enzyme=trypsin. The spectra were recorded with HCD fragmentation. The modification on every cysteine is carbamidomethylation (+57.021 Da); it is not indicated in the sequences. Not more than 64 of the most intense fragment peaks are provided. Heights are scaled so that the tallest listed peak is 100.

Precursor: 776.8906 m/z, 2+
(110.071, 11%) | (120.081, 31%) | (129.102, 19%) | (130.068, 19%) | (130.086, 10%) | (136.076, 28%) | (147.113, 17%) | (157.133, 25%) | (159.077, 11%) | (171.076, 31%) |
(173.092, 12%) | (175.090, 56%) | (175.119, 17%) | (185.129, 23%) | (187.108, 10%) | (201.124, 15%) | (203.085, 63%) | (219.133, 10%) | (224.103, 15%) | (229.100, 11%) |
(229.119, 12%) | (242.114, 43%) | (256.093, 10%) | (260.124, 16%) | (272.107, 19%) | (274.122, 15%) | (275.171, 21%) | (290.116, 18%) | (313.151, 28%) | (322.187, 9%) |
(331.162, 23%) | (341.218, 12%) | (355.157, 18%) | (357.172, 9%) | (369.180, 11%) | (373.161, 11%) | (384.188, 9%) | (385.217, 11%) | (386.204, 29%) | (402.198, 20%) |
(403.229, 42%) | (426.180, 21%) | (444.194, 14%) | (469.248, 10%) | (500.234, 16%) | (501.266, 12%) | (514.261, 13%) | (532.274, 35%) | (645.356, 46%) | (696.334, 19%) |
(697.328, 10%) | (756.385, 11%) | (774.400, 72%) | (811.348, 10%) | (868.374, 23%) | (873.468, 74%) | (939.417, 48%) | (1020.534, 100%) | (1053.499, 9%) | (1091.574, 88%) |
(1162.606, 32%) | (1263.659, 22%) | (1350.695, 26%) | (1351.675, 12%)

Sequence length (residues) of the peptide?
15 amino acid residues.

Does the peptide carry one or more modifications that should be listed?
Modifications to report: none.

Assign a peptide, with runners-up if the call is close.
  MASTAAFVELEQGAK (firm, 99%)

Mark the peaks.
imm(F) 120.08, y1-H2O 129.10, y1-NH3 130.09, y1 147.11, internal AS 159.08, internal TA 173.09, a2 175.09, y2-NH3 201.12, b2 203.09, internal VE 229.12, internal AST-H2O 242.11, internal AST 260.12, b3-H2O 272.11, y3 275.17, b3 290.12, internal ASTA 331.16, y4-H2O 385.22, y4-NH3 386.20, y4 403.23, b5-H2O 444.19, internal ELEQ 500.23, y5-H2O 514.26, y5 532.27, y6 645.36, y7-H2O 756.39, y7 774.40, y8 873.47, y9 1020.53, y10 1091.57, y11 1162.61, y12 1263.66, y13 1350.70

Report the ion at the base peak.
Ion: y9. m/z: 1020.534. Corresponds to the last 9 residues (FVELEQGAK), charge 1+.

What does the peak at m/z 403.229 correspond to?
For m/z 403.229, the assignment is y4: the last 4 residues (QGAK), charge 1+.